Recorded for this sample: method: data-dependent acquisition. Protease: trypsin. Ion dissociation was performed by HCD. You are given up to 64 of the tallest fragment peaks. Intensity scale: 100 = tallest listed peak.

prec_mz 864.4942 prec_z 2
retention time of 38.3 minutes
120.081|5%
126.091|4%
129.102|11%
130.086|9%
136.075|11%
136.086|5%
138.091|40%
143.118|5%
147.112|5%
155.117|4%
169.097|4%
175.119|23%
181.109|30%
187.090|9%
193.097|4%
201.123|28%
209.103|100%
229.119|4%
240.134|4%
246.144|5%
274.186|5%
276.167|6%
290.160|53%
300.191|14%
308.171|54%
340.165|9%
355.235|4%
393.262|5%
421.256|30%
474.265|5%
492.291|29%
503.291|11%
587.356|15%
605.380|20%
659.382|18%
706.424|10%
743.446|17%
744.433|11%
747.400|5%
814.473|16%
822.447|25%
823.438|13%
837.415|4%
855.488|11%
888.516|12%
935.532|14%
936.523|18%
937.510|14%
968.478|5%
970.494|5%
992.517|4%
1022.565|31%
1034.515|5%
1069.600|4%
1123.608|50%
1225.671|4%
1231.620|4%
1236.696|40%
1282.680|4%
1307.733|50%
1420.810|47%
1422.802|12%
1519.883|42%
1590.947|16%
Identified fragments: b2 = 209.10, b3 = 308.17, b3-18 = 290.16, y12 = 1307.73, y10 = 1123.61, y13 = 1420.81, y14 = 1519.88, y11 = 1236.70, y9 = 1022.57, b4 = 421.26, a2 = 181.11, b5 = 492.29, internal SI = 201.12, y7 = 822.45, y1 = 175.12, b6 = 605.38, y6 = 659.38, y8 = 935.53, imm(Y) = 136.08, y4 = 503.29, precursor-18(2+) = 855.49, b7 = 706.42, y2 = 276.17, a4 = 393.26, imm(K(ac)) = 143.12, b10 = 1069.60, imm(K(ac)-17) = 126.09, internal AVIA = 355.24
ID: HAVIALTSIYGVGK[+42.0106]TR [90%]
Modified residues: acetylation on K14; Theoretical neutral mass: 1726.9730 Da; Matched intensity: 70%; Backbone bonds with an ion: 12 of 15; Measured neutral mass: 1726.974 Da